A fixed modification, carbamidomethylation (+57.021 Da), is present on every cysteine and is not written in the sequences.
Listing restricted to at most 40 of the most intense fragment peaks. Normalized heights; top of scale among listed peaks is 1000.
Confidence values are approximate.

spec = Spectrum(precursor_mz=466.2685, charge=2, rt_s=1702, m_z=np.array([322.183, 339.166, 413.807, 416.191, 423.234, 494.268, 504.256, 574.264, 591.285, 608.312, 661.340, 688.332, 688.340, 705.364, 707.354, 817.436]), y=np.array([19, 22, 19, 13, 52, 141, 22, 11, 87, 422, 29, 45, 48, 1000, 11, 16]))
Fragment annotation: y(2) +FR at 322.183 | y(3) +T at 423.234 | y(4) +A at 494.268 | y(5) +N at 608.312 | y(6) +P at 705.364 | y(5)-NH3 at 591.285 | y(6)-NH3 at 688.340
Possible sequences: {"LLPNATFR": "99%"}
PTMs: none
Chemical formula: C43H70N12O11
Calculated mass: 930.5287 Da
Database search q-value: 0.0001
Source protein: Translation initiation factor IF-1 (infA, Q9A5V4)
Neutral mass: 930.522 Da
Cleavage: one end was not made by the enzyme

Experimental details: This one is from Caulobacter vibrioides NA1000. Sample details: strain: NA1000; medium: PYE. Peptides were produced with trypsin as the protease. The instrument in this experiment was timsTOF Pro.